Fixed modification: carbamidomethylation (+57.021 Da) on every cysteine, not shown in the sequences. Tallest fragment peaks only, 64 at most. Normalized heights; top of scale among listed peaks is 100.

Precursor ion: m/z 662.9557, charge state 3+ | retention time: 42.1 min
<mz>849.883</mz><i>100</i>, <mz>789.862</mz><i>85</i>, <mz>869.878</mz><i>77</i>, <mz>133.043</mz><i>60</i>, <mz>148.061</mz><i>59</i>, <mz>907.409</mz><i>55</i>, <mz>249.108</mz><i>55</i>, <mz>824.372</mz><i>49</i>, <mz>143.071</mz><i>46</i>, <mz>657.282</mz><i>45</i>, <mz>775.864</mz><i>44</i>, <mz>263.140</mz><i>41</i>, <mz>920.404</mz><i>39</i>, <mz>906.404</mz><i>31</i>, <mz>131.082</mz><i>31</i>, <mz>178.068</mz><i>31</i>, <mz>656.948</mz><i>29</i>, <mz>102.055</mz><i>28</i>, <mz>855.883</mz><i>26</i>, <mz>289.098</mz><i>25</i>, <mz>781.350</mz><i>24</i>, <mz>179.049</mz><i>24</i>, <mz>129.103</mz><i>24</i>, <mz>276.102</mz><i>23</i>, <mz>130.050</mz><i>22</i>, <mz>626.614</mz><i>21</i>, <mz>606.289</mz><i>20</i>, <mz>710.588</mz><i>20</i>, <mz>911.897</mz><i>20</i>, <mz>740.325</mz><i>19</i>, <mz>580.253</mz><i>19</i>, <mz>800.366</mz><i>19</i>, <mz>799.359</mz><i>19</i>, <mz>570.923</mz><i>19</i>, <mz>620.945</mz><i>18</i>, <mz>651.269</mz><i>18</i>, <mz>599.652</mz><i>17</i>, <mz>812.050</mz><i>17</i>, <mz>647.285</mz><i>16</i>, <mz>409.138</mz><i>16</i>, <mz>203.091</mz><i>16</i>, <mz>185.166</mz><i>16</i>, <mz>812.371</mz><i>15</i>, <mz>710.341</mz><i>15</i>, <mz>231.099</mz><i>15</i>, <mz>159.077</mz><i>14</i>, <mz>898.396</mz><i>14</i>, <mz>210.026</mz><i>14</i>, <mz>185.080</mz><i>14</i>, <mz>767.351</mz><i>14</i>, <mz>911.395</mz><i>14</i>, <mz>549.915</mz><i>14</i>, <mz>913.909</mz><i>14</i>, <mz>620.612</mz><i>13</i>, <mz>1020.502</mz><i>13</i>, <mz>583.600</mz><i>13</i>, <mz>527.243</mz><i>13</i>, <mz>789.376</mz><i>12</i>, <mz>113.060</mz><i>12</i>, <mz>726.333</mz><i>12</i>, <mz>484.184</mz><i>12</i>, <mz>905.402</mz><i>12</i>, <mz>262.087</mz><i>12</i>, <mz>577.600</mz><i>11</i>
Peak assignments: 102.055 [Imm-E] | 130.050 [y1-H2O] | 133.043 [a1] | 148.061 [y1] | 231.099 [y2-H2O] | 249.108 [y2] | 262.087 [internal TC] | 289.098 [b2] | 409.138 [y3] | 484.184 [b7^2+] | 647.285 [b10^2+] | 656.948 [p-H2O^3+] | 657.282 [p-NH3^3+] | 710.341 [y11-H2O^2+] | 740.325 [b11^2+] | 781.350 [b12-NH3^2+] | 789.862 [b12^2+] | 799.359 [y12^2+] | 849.883 [y13^2+] | 869.878 [b13^2+] | 905.402 [y14-NH3^2+] | 907.409 [y7] | 911.395 [b14-H2O^2+] | 911.897 [b14-NH3^2+] | 913.909 [y14^2+] | 920.404 [b14^2+] | 1020.502 [y8]
Top candidate: CQTCRCTLGRWVCTE
Probability: 0.99
Close rivals: none
Calculated monoisotopic mass: 1985.8328 Da; Error: +6.2 ppm; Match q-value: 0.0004; Measured neutral mass: 1985.845 Da; Residues whose order the peaks leave open: C4-T7, G9-R10

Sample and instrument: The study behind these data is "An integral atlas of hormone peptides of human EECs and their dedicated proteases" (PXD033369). Material from Homo sapiens was analysed. Human ileum-derived organoids with doxycycline-inducible NEUROG3 were differentiated into enteroendocrine cells to study prohormone processing. CRISPR-Cas9 knockouts of hormone-processing proteases (PCSK1, PCSK2, PCSK1/PCSK2, CPE, CPB1 and others) were compared with parental and wild-type sibling clones by peptidomics of intracellular lysates and stimulated secretomes, in technical triplicates. Enzyme field: none; sample not digested. Run on Orbitrap Exploris 480.